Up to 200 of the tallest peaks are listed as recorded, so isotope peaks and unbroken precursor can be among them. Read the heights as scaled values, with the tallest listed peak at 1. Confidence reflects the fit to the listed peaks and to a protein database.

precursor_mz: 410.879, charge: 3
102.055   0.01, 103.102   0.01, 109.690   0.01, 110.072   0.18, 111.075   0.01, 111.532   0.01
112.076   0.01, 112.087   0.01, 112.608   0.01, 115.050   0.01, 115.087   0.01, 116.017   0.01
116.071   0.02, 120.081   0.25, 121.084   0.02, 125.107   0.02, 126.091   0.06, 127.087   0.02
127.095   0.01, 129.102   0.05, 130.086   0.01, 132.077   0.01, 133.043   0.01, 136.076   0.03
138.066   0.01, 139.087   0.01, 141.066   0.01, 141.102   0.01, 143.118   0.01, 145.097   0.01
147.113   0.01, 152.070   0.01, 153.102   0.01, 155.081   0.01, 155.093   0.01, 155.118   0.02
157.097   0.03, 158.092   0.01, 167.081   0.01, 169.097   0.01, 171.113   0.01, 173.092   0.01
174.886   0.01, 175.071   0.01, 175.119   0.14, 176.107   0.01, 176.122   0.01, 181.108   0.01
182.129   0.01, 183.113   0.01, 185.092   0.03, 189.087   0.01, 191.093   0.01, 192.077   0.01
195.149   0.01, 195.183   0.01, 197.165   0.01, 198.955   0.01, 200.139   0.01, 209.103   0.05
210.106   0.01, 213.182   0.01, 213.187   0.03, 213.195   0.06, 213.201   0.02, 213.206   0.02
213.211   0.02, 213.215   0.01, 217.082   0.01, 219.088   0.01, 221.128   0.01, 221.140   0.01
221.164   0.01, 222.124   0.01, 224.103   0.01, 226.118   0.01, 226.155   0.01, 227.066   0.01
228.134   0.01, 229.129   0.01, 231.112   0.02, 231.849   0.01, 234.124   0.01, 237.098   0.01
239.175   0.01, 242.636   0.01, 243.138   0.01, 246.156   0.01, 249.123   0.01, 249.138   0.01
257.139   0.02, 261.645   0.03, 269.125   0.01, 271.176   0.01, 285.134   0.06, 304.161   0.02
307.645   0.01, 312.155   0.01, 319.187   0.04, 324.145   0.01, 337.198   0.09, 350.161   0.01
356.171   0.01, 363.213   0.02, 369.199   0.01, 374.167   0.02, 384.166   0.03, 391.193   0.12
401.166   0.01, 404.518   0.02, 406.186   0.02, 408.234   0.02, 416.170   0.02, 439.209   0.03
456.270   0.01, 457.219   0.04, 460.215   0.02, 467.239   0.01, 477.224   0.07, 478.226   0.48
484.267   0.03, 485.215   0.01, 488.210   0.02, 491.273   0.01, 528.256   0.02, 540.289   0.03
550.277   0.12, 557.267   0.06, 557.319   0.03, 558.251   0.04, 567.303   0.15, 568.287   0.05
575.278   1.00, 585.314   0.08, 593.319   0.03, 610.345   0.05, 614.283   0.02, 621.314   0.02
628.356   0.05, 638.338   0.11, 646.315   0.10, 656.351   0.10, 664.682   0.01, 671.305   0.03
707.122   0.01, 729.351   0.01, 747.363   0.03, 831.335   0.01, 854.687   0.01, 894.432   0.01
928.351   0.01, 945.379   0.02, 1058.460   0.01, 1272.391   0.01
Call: KAHFTAPSSER - 0.99
Modifications: none | Theoretical neutral mass: 1229.6153 Da | Matched intensity: 74% | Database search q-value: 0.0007 | Source protein: 60S ribosomal protein L26-1 (LOC104248057, A0A1U7YTL2) | Neutral mass: 1229.615 Da
Assigned peaks:
102.055,imm. E
110.072,imm. H
111.075,imm. H+i
112.087,imm. R-NH3
120.081,imm. F
121.084,imm. F+i
141.102,internal-AP-CO
145.097,internal-TA-CO
155.081,internal-TA-H2O
157.097,internal-PS-CO
158.092,y1-NH3
167.081,internal-PS-H2O
169.097,internal-AP
173.092,internal-TA
175.071,internal-SS
175.119,y1
176.122,y1+i
181.108,internal-AH-CO
182.129,b2-H2O
183.113,b2-NH3
185.092,internal-PS
189.087,internal-SE-CO
200.139,b2
209.103,internal-AH
210.106,internal-AH+i
217.082,internal-SE
221.128,internal-FT-CO
231.112,internal-FT-H2O
234.124,b4-NH3(2+)
242.636,b4(2+)
249.123,internal-FT
257.139,internal-HF-CO
285.134,internal-HF
304.161,y2
319.187,b3-H2O
337.198,b3
356.171,internal-AHF
374.167,y3-NH3
391.193,y3
401.166,internal-PSSE
439.209,y8-NH3(2+)
456.270,a4
457.219,internal-AHFT
460.215,y4-H2O
467.239,b4-NH3
478.226,y4
484.267,b4
557.267,y5-H2O
557.319,a5
558.251,y5-NH3
567.303,b5-H2O
568.287,b5-NH3
575.278,y5
585.314,b5
628.356,a6
638.338,b6-H2O
646.315,y6
656.351,b6
729.351,y7-H2O
747.363,y7
894.432,y8

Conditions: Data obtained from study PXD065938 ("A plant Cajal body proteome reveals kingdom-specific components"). The sample was obtained from Nicotiana benthamiana. Sample details: material: leaf; extract: streptavidin-enriched biotinylated proteins; treatment: biotin labelling; method: Q Exactive HF, top7; pooled peak list. Protease for the digest: trypsin. Note that fragments of known charge are reported as if singly charged.